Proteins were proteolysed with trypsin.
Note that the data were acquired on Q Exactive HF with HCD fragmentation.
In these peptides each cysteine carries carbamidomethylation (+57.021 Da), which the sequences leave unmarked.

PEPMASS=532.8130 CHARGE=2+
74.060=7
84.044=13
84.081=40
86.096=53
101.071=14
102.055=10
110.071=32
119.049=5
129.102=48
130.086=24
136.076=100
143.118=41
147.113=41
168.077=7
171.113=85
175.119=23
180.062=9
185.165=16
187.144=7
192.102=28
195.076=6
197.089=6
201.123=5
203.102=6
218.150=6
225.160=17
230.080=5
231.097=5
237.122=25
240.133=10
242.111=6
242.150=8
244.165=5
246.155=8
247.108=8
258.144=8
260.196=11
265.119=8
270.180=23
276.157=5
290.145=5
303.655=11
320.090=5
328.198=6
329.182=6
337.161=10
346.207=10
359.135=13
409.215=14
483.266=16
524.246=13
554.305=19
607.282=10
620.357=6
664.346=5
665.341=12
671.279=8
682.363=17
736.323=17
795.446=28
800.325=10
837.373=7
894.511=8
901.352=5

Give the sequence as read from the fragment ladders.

The 2+ precursor at m/z 532.8130 corresponds to a neutral mass of 1063.611 Da.

y-ion series, C-terminus onward, starting at 19.018 (water plus a proton):
y1 147.113: +128.095 = K
y2 218.150: +71.037 = A
y3 346.207: +128.057 = Q
y4 483.266: +137.059 = H
y5 554.305: +71.039 = A
y6 682.363: +128.058 = Q
y7 795.446: +113.083 = L/I
y8 894.511: +99.065 = V
Mass difference, last y ion to MH+: 170.11 = maybe A + V, or G + L/I; order not shown

The b series is read from the N-terminus and starts from a proton (1.007):
b2 171.113: +170.106 = maybe A + V, or G + L/I; order not shown
b3 270.180: +99.067 = V

From these steps alone: <170.106>VLQAHQAK. L is written for L/I.

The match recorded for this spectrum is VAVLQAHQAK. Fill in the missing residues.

- VA: calculated 170.106, observed 170.106
Peptide mass: 1063.614 Da (calculated).

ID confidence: 0.99
What each peak is: 171.11 [b2], 86.10 [immonium L/I], 129.10 [y1-H2O], 147.11 [y1], 143.12 [a2], 84.08 [immonium K-NH3], 110.07 [immonium H], 795.45 [y7], 130.09 [y1-NH3], 270.18 [b3], 554.31 [y5], 682.36 [y6], 483.27 [y4], 101.07 [immonium Q], 84.04 [immonium Q-NH3], 665.34 [y6-NH3], 337.16 [internal QAH], 346.21 [y3], 242.15 [internal LQ], 894.51 [y8], 328.20 [y3-H2O], 329.18 [y3-NH3], 218.15 [y2], 201.12 [y2-NH3]